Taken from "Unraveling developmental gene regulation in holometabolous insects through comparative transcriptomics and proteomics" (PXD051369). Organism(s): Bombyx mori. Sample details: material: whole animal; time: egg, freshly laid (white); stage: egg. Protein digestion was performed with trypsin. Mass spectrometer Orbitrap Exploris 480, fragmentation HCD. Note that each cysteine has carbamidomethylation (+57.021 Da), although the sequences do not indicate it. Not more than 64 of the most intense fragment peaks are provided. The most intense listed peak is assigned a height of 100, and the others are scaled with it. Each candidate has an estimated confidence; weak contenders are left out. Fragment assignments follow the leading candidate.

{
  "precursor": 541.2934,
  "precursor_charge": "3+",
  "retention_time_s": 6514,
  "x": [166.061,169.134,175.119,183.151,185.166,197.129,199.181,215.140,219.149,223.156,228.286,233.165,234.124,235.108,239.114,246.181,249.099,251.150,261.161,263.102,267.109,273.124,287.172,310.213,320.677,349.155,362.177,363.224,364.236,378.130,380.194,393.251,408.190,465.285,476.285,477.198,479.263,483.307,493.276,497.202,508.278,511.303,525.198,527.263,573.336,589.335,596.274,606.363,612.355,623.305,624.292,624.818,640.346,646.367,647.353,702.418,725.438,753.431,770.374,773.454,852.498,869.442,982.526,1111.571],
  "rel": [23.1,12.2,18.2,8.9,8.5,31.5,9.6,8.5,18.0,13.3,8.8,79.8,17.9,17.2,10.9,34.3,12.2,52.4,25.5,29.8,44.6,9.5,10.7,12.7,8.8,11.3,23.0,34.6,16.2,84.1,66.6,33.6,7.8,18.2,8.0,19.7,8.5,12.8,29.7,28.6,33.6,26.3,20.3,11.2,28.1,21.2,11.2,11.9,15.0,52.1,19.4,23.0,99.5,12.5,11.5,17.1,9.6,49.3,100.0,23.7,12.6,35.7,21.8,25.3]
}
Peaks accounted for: 197.129 [y3 2+] | 223.156 [int(IH-CO)] | 233.165 [a2] | 235.108 [int(FD-CO)] | 239.114 [int(HE-CO)] | 246.181 [y2] | 249.099 [int(HE-H2O)] | 251.150 [int(IH)] | 261.161 [b2] | 263.102 [int(FD)] | 267.109 [int(HE)] | 320.677 [b5 2+] | 364.236 [int(LIH)] | 378.130 [int(FDD)] | 380.194 [int(IHE)] | 393.251 [y3] | 477.198 [int(VFDD)] | 479.263 [int(HEIV)] | 483.307 [a4] | 493.276 [int(LIHE)] | 508.278 [y4] | 511.303 [b4] | 525.198 [int(FDDF)] | 612.355 [a5] | 623.305 [y5] | 624.818 [y10 2+] | 640.346 [b5] | 725.438 [a6] | 753.431 [b6] | 770.374 [y6] | 852.498 [b7] | 869.442 [y7] | 982.526 [y8] | 1111.571 [y9]
Proposed sequence: FLIHEIVFDDFVK
Match confidence: very high
Molecular formula: C80H116N16O20
Intensity explained: 71%
Source protein: Succinate-semialdehyde dehydrogenase, mitochondrial (A0A8R1WP59)
Residues: 322-334
Protein's organism: Bombyx mori
Neutral mass: 1620.858 Da
Residues whose order the peaks leave open: F1-L2, V12-K13